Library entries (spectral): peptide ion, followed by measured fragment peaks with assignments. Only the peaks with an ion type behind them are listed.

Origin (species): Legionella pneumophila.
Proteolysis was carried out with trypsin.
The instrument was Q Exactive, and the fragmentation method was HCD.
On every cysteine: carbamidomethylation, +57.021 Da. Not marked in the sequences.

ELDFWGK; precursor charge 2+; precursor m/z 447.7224
mz=102.056 i=725 label=a1
mz=120.081 i=9077 label=F immonium
mz=129.103 i=2296 label=y1-H2O
mz=130.087 i=930 label=y1-NH3
mz=147.113 i=1821 label=y1
mz=159.092 i=4883 label=W immonium
mz=186.124 i=1247 label=y2-H2O
mz=187.108 i=525 label=y2-NH3
mz=204.135 i=10000 label=y2
mz=215.139 i=4229 label=a2
mz=225.124 i=3140 label=b2-H2O
mz=235.108 i=1534 label=int(DF-CO)
mz=243.134 i=373 label=b2
mz=263.103 i=722 label=int(DF)
mz=306.161 i=371 label=int(FW-CO)
mz=334.155 i=453 label=int(FW)
mz=340.151 i=1772 label=b3-H2O
mz=373.187 i=775 label=y3-NH3
mz=390.214 i=7207 label=y3
mz=506.204 i=451 label=int(DFWG)
mz=537.283 i=3540 label=y4
mz=634.298 i=485 label=y5-H2O
mz=652.310 i=6206 label=y5
mz=673.300 i=679 label=b5-H2O
mz=765.395 i=420 label=y6
Estimated probability: 99%